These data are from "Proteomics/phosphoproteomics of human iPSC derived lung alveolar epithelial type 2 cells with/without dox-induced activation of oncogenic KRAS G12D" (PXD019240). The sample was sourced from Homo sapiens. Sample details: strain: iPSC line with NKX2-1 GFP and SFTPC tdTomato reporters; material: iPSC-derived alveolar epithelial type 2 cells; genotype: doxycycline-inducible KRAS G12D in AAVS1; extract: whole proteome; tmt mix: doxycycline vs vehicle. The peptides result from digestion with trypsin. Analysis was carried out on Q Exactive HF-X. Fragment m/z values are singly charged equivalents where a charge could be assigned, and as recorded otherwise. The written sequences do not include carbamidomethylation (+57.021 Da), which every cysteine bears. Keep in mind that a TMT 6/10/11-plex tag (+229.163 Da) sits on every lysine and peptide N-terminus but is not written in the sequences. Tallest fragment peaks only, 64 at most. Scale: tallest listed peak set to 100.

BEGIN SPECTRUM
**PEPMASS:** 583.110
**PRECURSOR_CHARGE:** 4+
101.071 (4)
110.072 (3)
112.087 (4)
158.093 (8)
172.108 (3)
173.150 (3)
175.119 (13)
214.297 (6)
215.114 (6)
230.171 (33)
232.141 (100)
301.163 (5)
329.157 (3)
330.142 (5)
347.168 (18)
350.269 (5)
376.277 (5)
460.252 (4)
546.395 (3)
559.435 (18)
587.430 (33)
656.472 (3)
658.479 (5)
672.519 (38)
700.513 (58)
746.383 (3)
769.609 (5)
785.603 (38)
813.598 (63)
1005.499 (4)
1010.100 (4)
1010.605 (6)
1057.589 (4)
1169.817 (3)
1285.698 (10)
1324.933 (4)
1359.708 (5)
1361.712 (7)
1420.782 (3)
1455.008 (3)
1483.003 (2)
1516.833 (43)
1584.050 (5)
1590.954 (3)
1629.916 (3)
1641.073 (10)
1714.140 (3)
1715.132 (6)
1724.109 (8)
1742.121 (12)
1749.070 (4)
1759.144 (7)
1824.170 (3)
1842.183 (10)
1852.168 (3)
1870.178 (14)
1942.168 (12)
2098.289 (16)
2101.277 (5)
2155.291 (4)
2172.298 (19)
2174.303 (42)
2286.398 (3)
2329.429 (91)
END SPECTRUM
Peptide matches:
#1 KLLPGKGTTGTQLN[Deamidated]GR 99%
Molecular formula: C94[13C]12H184N25[15N]3O29
Calculated monoisotopic mass: 2328.4098 Da
Protein match: Protein LSM14 homolog B (LSM14B, Q9BX40)
Residues: 173-188
Species: Homo sapiens
Observed mass: 2328.411 Da
Order not shown by the fragments: P4-K6, G7-T8
Marked peaks:
232.141 y_2
2329.429 parent
813.598 b_3
700.513 b_2
1516.833 y_13
785.603 a_3
672.519 a_2
587.430 b_1
230.171 whole tag
559.435 a_1
347.168 y_3
2098.289 b_14
1870.178 b_12
175.119 y_1
1742.121 b_11
1641.073 b_10
1842.183 a_12
1724.109 b_11-H2O
158.093 y_1-NH3
215.114 y_2-NH3
1584.050 b_9
330.142 y_3-NH3
101.071 imm. Q
1005.499 y_10
112.087 imm. R-NH3
1324.933 b_6
460.252 y_4
746.383 y_7
1455.008 a_8
329.157 y_3-H2O
1852.168 b_12-H2O
1629.916 y_14
1483.003 b_8